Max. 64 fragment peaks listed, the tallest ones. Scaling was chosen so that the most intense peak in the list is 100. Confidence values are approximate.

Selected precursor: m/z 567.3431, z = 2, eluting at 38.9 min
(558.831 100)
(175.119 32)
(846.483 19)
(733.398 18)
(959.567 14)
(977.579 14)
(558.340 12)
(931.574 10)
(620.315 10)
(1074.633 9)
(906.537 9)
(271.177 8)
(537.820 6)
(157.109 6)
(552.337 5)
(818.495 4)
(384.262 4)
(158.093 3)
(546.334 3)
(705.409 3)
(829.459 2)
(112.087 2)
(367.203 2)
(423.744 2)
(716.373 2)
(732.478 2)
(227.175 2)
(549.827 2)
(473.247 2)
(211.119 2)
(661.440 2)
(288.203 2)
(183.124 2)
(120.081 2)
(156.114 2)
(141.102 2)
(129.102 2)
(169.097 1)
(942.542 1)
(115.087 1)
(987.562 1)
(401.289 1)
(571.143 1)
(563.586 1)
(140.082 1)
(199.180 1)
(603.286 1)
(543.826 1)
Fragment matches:
y(1)	175.119
y(2)	288.203
y(3)	401.289
y(5)	661.440
y(6)	732.478
y(8)	906.537
y(9)	977.579
b(5)	473.247
b(6)	620.315
b(7)	733.398
b(7)++	367.203
b(8)	846.483
b(8)++	423.744
b(9)	959.567
y(1)-H2O	157.109
y(1)-NH3	158.093
y(2)-NH3	271.177
y(3)-NH3	384.262
b(2)-NH3	211.119
b(6)-NH3	603.286
b(7)-NH3	716.373
b(8)-NH3	829.459
b(9)-NH3	942.542
a(7)	705.409
a(9)	931.574
parent-H2O++	558.340
parent-NH3++	558.831
LL-CO internal	199.180
LL internal	227.175
R-NH3 immonium	112.087
F immonium	120.081
Suggested sequence: RASSAFLLLR
How sure: 0.99
Mods: none
Formula: C51H88N16O13
Monoisotopic mass: 1132.6717 Da
Mass error: -0.0 ppm
Share of listed intensity explained: 87%
Bond coverage: 8 of 9
Neutral mass: 1132.672 Da

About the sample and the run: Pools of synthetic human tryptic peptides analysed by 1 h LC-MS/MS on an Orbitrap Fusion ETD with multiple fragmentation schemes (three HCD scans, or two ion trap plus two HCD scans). Sample details: run type: standard. The fragments were produced by HCD. The peptides are synthetic standards.